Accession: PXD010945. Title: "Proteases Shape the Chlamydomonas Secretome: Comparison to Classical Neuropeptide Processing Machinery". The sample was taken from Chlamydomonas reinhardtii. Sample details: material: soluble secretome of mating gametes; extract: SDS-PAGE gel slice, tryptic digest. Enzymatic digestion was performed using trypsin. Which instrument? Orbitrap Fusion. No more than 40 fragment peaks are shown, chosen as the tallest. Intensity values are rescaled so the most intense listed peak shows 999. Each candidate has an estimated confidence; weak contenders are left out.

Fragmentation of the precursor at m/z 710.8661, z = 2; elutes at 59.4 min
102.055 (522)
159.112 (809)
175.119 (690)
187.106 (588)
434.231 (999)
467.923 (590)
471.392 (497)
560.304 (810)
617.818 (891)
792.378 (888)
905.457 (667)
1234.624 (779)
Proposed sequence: SVDTLLDKDSATR
Confidence: 0.99
Also possible: none close
Elemental formula: C58H101N17O24
Theoretical neutral mass: 1419.7205 Da
Mass error: -2.0 ppm
Intensity explained: 82%
Cleavages seen: 6 of 12
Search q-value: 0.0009
Protein: Eukaryotic translation initiation factor 2 subunit beta (CHLRE_12g531550v5, A0A2K3D4U8)
Protein positions: 230-242
Stretches of unproven order: S1-V2, T4-L5, D7-D9, S10-T12
Peaks accounted for:
102.055 (522) ?
159.112 (809) a2
175.119 (690) y1
187.106 (588) b2
434.231 (999) y4
467.923 (590) ?
471.392 (497) ?
560.304 (810) y10++
617.818 (891) y11++
792.378 (888) y7
905.457 (667) y8
1234.624 (779) y11